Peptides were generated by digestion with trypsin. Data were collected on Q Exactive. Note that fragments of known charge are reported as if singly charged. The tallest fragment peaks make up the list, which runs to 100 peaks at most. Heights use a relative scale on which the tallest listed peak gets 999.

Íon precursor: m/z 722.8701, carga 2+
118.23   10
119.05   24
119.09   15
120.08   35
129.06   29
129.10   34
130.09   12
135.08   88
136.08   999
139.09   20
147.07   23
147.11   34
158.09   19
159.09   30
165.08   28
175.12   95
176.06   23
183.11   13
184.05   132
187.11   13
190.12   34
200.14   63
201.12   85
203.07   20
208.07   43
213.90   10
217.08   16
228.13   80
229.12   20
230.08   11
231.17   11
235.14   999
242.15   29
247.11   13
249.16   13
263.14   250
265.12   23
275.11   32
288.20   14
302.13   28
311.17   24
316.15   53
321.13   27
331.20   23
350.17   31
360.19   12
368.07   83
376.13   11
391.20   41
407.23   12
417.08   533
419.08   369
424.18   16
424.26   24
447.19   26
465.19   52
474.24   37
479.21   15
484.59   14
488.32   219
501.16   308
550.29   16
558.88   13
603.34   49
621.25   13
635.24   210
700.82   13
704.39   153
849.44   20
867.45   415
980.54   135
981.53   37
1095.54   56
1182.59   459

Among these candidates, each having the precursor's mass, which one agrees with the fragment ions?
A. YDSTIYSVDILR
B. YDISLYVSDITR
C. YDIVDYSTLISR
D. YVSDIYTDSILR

D. How many b and y ions match? 2 for A, 2 for B, 2 for C and 11 for D.

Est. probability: 99%
Fragment ions: 136.08 (immonium Y); 158.09 (y(1)-NH3); 175.12 (y(1)); 183.11 (internal-SI-H2O); 187.11 (internal-VS); 201.12 (internal-SI); 203.07 (internal-SD); 217.08 (internal-TD); 229.12 (internal-DI); 235.14 (a(2)); 247.11 (internal-YT-H2O); 263.14 (b(2)); 265.12 (internal-YT); 288.20 (y(2)); 302.13 (internal-VSD); 316.15 (internal-SDI); 350.17 (b(3)); 447.19 (b(4)-H2O); 465.19 (b(4)); 479.21 (internal-SDIY); 488.32 (y(4)); 603.34 (y(5)); 704.39 (y(6)); 849.44 (y(7)-H2O); 867.45 (y(7)); 980.54 (y(8)); 1182.59 (y(10))